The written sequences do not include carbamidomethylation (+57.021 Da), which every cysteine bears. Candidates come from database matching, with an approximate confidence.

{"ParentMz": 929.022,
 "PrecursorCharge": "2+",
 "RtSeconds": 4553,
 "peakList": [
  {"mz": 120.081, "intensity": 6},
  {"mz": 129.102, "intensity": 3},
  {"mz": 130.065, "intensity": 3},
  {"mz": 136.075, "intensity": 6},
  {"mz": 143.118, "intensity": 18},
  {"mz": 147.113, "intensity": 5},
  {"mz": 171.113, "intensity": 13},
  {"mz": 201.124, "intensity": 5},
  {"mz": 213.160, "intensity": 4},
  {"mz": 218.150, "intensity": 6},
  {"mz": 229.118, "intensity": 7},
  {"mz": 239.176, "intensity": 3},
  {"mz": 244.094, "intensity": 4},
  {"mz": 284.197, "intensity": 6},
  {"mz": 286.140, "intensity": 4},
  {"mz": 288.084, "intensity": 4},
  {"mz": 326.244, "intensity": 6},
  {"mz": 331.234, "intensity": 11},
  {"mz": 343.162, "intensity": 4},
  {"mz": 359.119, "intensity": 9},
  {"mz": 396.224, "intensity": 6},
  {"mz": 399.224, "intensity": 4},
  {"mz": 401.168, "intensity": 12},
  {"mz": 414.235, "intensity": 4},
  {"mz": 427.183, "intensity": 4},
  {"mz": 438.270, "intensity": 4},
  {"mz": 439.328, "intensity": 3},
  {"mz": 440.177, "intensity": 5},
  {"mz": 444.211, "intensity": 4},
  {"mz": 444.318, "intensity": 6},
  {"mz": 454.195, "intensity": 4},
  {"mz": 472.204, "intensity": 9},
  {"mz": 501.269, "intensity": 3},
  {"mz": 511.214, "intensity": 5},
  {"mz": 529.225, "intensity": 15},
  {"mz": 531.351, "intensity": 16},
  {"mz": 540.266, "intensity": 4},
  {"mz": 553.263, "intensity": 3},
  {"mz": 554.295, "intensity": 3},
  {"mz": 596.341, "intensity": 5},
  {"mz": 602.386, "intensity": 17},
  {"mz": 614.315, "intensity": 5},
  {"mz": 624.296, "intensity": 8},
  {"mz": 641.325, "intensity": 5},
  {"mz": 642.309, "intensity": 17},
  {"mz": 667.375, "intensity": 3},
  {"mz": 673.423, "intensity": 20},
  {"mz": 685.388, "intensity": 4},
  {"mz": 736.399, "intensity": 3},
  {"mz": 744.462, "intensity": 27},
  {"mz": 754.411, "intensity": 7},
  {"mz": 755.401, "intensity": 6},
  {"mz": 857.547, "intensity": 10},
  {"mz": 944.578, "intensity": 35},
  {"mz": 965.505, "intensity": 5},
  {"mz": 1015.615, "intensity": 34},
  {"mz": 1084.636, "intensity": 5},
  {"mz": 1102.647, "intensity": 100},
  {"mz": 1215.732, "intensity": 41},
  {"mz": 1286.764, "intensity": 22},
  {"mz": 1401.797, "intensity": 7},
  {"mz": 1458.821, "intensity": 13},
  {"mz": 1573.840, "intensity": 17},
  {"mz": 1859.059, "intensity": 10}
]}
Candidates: {"GIIDGDALSASIAAASILAK": "very strong"}
PTMs: none
Matched intensity: 78%
Bond coverage: 18 of 19
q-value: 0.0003
Observed mass: 1856.029 Da
Interpreted peaks: 147.113 is y1; 218.150 is y2; 331.234 is y3; 444.318 is y4; 531.351 is y5; 602.386 is y6; 673.423 is y7; 744.462 is y8; 857.547 is y9; 944.578 is y10; 1015.615 is y11; 1102.647 is y12; 1215.732 is y13; 1286.764 is y14; 1401.797 is y15; 1458.821 is y16; 1573.840 is y17; 171.113 is b2; 284.197 is b3; 399.224 is b4; 642.309 is b7; 755.401 is b8; 129.102 is y1-H2O; 201.124 is y2-NH3; 1084.636 is y12-H2O; 553.263 is b6-H2O; 624.296 is b7-H2O; 143.118 is a2; 614.315 is a7; 229.118 is int(ID); 244.094 is int(GDA); 286.140 is int(IDG); 288.084 is int(DGD); 359.119 is int(DGDA); 401.168 is int(IDGD)

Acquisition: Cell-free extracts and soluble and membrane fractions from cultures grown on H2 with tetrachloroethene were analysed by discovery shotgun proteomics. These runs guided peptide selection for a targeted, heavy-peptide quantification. Protein digestion was performed with trypsin. Tandem mass spectra were obtained on Orbitrap Exploris 480.